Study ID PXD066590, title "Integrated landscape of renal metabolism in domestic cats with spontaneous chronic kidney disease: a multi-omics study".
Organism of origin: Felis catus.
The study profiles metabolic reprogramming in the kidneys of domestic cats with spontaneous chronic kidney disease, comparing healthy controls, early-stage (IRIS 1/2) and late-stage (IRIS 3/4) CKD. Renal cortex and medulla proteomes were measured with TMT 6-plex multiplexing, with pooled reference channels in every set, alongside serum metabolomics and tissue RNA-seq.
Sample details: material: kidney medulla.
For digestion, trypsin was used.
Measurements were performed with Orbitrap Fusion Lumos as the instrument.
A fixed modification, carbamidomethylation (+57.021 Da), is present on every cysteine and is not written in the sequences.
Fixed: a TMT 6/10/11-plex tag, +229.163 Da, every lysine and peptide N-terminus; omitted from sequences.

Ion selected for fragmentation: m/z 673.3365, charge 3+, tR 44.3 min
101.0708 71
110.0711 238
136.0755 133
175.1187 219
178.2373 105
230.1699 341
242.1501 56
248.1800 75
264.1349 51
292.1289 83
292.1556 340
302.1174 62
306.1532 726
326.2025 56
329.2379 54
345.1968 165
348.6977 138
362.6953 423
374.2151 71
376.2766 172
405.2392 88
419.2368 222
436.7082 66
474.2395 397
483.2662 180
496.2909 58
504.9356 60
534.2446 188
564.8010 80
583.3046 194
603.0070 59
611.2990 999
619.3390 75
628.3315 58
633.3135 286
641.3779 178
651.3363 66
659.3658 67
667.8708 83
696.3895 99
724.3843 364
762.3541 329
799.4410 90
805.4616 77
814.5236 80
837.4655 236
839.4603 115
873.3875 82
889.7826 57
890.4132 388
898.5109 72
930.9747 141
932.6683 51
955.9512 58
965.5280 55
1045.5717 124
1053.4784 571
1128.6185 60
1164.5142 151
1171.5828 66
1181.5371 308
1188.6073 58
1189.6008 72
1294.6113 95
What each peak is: 101.0708 Q immonium | 110.0711 H immonium | 136.0755 Y immonium | 175.1187 y1 | 230.1699 tag ion | 242.1501 internal-LQ | 264.1349 internal-QY-28 | 292.1289 internal-QY | 306.1532 b3(2+) | 345.1968 b1 | 362.6953 b4(2+) | 374.2151 y3 | 419.2368 b5(2+) | 436.7082 y7-18(2+) | 474.2395 b2 | 483.2662 b6(2+) | 534.2446 y4 | 564.8010 b7(2+) | 583.3046 a3 | 611.2990 b3 | 633.3135 y5 | 696.3895 a4 | 724.3843 b4 | 762.3541 y6 | 837.4655 b5 | 873.3875 y7-17 | 890.4132 y7 | 965.5280 b6 | 1053.4784 y8 | 1164.5142 y9-17 | 1181.5371 y9 | 1294.6113 y10
First choice: DEHLLQYQEVCAQR (confidence 99%)
Mods: only the fixed ones
Theoretical neutral mass: 2016.9890 Da
Precursor mass error: -0.7 ppm
Share of listed intensity explained: 73%
Bonds covered: 12 of 13
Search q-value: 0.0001
Order taken from the database: A12-Q13